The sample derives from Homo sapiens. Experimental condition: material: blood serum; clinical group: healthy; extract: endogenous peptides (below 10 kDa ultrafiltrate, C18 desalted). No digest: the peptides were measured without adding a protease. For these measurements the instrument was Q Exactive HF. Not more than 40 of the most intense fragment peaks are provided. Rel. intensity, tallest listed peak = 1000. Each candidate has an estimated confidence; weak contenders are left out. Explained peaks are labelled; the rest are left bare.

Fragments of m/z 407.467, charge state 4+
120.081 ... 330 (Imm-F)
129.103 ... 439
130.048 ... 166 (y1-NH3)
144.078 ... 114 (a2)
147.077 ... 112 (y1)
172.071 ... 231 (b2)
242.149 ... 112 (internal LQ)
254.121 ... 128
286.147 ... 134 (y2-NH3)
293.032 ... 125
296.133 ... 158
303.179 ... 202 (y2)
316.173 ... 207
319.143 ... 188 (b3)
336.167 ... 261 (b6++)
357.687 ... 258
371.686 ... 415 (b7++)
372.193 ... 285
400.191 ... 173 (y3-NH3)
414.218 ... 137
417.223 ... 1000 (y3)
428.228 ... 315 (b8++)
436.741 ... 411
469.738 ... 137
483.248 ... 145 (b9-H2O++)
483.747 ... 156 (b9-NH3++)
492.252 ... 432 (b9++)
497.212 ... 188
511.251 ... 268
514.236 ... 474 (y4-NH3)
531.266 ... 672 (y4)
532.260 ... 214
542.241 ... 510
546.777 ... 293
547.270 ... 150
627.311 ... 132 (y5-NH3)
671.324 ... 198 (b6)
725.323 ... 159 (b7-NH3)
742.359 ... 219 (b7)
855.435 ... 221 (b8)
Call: NGFKSHALQLNNRQ [99%]
Modifications: none
Formula: C69H111N25O21
Explained intensity: 63%
Bond coverage: 10 of 13
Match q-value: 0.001
Neutral mass: 1625.839 Da